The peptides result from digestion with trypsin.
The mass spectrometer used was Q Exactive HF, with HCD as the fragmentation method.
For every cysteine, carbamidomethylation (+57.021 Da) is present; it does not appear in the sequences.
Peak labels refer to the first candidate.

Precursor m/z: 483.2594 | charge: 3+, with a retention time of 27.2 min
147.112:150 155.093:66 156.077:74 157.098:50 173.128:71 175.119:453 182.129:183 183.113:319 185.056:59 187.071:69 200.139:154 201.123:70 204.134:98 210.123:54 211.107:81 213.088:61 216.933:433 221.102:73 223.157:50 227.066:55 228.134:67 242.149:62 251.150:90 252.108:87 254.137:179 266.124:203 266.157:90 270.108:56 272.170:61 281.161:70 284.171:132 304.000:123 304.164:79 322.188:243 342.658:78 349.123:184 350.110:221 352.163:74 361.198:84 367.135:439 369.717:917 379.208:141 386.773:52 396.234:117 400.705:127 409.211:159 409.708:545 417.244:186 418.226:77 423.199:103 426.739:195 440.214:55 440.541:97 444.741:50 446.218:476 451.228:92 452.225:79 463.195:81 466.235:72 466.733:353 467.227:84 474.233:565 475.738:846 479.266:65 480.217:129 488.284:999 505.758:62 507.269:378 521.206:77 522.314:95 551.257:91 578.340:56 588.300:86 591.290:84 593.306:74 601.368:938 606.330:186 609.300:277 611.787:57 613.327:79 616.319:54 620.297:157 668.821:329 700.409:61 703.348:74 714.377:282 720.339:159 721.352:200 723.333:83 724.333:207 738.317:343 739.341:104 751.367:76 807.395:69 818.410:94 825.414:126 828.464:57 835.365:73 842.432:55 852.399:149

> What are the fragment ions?
147.112 y1 +K
284.171 y2 +H
613.327 y5 +ESL
714.377 y6 +T
842.432 y7 +Q
266.124 b2 +HQ
379.208 b3 +L
507.269 b4 +Q
254.137 b4^2
606.330 b5 +V
418.226 b7^2 +QT
825.414 y7-NH3
361.198 b3-H2O
818.410 b7-NH3
409.211 b7-H2O^2
409.708 b7-NH3^2
474.233 b8-NH3^2
578.340 a5

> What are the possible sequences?
HQLQVQTESLHK (confidence 99%)
Likely co-fragmented peptide: DNHLAIER [z=2] - y1 175.119, b3 367.135, y3 417.244, b4 480.217, y4 488.284, b5 551.257, y5 601.368